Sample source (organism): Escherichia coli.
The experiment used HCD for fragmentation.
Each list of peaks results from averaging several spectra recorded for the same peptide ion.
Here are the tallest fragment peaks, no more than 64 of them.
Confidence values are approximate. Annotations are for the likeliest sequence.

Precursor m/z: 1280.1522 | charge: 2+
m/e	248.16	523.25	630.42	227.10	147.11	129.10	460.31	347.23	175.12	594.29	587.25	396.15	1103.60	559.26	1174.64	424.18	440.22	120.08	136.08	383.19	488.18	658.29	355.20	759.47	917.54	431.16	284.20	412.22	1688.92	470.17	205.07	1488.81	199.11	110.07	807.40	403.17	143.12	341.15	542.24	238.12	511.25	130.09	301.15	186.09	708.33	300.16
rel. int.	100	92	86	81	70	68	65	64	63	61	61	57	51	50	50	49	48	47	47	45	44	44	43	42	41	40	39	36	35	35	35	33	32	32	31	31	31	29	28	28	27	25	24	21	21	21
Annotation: y1-H2O+ (129.10), y1-NH3+ (130.09), y1+ (147.11), int. AN (186.09), int. PE-CO (199.11), b2+ (205.07), int. PE (227.10), b3-CH4SO+ (238.12), y2+ (248.16), int. GLL (284.20), int. EGL (300.16), int. NVS (301.15), int. GPEG (341.15), y3+ (347.23), int. PEGV (383.19), a4+ (403.17), b5-CH4SO+ (424.18), b4+ (431.16), y4+ (460.31), b5-H2O+ (470.17), b5+ (488.18), b6-CH4SO+ (523.25), a6+ (559.26), b6+ (587.25), b7-CH4SO+ (594.29), y6+ (630.42), b7+ (658.29), b8-CH4SO+ (708.33), y7+ (759.47), b9-CH4SO+ (807.40), y9+ (917.54), y11+ (1103.60), y12+ (1174.64), y15+ (1488.81), y17+ (1688.92)
Interpretation: M(+15.99)GPEGVANVSLSNIAGESAEGLLVTK (very high, 99%)
Calculated monoisotopic mass: 2558.2898 Da; Share of listed intensity explained: 78%; Cleavages seen: 16 of 25; Stretches of unproven order: M1-G2, P3-E4, N8-V9, S10-L11, S12-I14, G16-E17, S18-A19, G21-L22